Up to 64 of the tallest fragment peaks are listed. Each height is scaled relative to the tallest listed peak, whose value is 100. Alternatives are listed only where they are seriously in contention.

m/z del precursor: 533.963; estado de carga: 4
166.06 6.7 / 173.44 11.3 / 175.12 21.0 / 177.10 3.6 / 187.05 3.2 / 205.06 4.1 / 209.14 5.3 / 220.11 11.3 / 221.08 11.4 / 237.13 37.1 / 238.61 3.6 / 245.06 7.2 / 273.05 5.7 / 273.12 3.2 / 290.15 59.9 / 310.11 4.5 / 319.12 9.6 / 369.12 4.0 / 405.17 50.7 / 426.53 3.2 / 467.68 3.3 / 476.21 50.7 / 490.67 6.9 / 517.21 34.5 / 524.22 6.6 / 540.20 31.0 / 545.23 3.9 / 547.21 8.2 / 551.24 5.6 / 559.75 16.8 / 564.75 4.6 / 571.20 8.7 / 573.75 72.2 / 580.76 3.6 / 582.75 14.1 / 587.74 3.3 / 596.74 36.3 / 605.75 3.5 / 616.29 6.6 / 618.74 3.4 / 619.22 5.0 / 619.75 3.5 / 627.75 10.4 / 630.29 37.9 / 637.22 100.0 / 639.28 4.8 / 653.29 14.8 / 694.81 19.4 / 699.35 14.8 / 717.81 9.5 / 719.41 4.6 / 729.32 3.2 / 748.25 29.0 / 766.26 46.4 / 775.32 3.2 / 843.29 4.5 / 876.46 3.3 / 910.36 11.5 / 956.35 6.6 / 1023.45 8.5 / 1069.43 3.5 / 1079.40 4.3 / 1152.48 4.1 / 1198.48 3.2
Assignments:
* 175.12 = y1 +R
* 290.15 = y2 +D
* 405.17 = y3 +D
* 476.21 = y4 +A
* 238.61 = y4^2
* 637.22 = y5 +C(+58.01)
* 319.12 = y5^2
* 766.26 = y6 +E
* 582.75 = y10^2
* 237.13 = b2 +VH
* 571.20 = b9^2
* 627.75 = b10^2 +L
* 273.12 = y2-NH3
* 619.22 = y5-H2O
* 310.11 = y5-H2O^2
* 748.25 = y6-H2O
* 545.23 = y9-H2O^2
* 618.74 = b10-H2O^2
* 209.14 = a2
Peptide: VHKEC(+58.01)C(+58.01)H(+15.99)GDLLEC(+58.01)ADDR
Confidence: leaning, 70%
Other contenders: anything else [doubtful, 30%]
Neutral mass: 2131.823 Da

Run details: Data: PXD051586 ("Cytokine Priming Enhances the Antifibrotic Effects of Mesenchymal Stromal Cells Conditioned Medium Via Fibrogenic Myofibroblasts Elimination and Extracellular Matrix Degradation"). Taxon: Homo sapiens. Conditions of this sample: strain: adipose-derived mesenchymal stromal cells; material: conditioned medium; treatment: none (resting); extract: proteins retained on 3 kDa filter. Digestion: trypsin. Instrument = Orbitrap Fusion.